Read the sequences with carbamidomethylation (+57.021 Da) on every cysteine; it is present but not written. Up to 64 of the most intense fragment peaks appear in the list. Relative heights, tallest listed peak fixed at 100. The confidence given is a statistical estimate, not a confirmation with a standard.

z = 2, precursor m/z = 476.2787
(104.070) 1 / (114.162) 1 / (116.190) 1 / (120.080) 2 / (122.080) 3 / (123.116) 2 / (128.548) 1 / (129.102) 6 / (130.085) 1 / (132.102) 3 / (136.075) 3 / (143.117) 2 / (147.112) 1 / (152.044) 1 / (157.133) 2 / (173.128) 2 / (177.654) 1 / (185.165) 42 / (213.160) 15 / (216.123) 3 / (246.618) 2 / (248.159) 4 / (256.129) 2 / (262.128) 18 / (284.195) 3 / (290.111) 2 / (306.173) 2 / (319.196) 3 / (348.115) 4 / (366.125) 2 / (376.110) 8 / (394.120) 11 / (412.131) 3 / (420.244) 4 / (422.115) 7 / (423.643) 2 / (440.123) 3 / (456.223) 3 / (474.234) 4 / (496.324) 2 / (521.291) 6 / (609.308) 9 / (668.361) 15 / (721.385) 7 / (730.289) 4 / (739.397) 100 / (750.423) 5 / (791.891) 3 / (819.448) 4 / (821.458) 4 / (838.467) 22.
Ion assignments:
147.112 → y(1)
248.159 → y(2)
319.196 → y(3)
420.244 → y(4)
521.291 → y(5)
668.361 → y(6)
739.397 → y(7)
838.467 → y(8)
213.160 → b(2)
284.195 → b(3)
129.102 → y(1)-H2O
130.085 → y(1)-NH3
721.385 → y(7)-H2O
185.165 → a(2)
120.080 → imm(F)
Possible identities:
1. IVAFTTATK [0.99]
Modified residues: none | Theoretical neutral mass: 950.5437 Da | Explained intensity: 63% | Bond coverage: 8 of 8 | Organism: Homo sapiens

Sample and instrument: Origin (species): Homo sapiens. Conditions of this sample: strain: Jurkat; material: cells; health: T-cell acute lymphoblastic leukemia; treatment: lysis with sodium deoxycholate; dose: 0.25% (w/v); extract: HLA class I immunoprecipitation (W6/32); fraction: pooled even fractions. Protease: none. Run on Orbitrap Fusion Lumos.